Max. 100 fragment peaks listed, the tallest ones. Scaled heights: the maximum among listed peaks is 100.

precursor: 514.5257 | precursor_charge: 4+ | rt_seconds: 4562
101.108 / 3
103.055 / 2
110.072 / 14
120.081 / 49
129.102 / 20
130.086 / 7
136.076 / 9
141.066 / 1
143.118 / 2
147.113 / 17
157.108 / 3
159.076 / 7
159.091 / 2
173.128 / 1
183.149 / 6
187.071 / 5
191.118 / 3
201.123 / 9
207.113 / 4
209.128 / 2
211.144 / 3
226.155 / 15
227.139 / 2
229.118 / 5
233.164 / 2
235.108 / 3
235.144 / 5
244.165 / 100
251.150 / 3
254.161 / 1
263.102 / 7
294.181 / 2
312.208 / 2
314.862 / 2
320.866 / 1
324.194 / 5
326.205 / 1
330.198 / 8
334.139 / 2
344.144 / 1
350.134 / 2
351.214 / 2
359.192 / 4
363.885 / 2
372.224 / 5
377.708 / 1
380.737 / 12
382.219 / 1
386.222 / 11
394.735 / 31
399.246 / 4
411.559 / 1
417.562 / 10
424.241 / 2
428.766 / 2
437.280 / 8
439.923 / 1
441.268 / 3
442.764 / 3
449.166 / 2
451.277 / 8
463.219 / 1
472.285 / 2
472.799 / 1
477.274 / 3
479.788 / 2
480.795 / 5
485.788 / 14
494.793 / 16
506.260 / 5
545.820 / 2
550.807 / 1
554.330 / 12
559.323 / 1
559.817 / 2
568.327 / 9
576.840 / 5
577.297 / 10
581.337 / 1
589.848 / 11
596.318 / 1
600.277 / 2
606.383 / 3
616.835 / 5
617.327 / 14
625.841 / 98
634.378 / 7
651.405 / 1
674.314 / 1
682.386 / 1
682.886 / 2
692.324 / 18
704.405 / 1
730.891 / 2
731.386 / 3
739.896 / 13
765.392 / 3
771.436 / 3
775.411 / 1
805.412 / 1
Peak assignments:
- 101.108: K immonium
- 110.072: H immonium
- 120.081: F immonium
- 129.102: y1-H2O
- 130.086: y1-NH3
- 147.113: y1
- 159.076: internal DA-CO
- 173.128: internal LS-CO
- 183.149: internal PI-CO
- 187.071: internal DA
- 201.123: internal LS
- 207.113: internal SF-CO
- 211.144: internal PI
- 226.155: y2-H2O
- 227.139: y2-NH3
- 229.118: internal DI
- 235.108: internal SF
- 244.165: y2
- 251.150: internal IH
- 254.161: internal RP
- 263.102: internal FD
- 326.205: b5 2+
- 330.198: b8 3+
- 334.139: internal DAF
- 344.144: internal DID
- 350.134: internal SFD
- 359.192: y3
- 382.219: internal QRP
- 386.222: b6-NH3 2+
- 394.735: b6 2+
- 417.562: b10 3+
- 424.241: b3-NH3
- 441.268: b3
- 442.764: b7-NH3 2+
- 449.166: internal DAFD
- 451.277: b7 2+
- 463.219: internal LSFD
- 485.788: b8-H2O 2+
- 494.793: b8 2+
- 506.260: y4
- 559.323: b9-H2O 2+
- 559.817: b9-NH3 2+
- 568.327: b9 2+
- 577.297: y5
- 616.835: b10-H2O 2+
- 617.327: b10-NH3 2+
- 625.841: b10 2+
- 634.378: b5-NH3
- 651.405: b5
- 674.314: y6-H2O
- 682.386: b11 2+
- 682.886: b11 2+ iso1
- 692.324: y6
- 730.891: b12-H2O 2+
- 731.386: b12-NH3 2+
- 739.896: b12 2+
- 771.436: b6-NH3
- 775.411: b13 2+
- 805.412: y7
Hits: {"RQRPIHLSFDIDAFDPK": "99%"}
Modified residues: none | Chemical formula: C93H143N27O26 | Calculated monoisotopic mass: 2054.0698 Da | Explained intensity: 81% | Bond coverage: 13 of 16 | From protein: Arginase-2, mitochondrial (Arg2, O08691) | Protein's organism: Mus musculus | Precursor neutral mass: 2054.074 Da

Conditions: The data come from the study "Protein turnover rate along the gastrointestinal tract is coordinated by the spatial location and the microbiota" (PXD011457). Organism of origin: Mus musculus. The sample: fraction: SAX fraction pH 3. The peptides result from digestion with trypsin. Method used for fragmentation: HCD.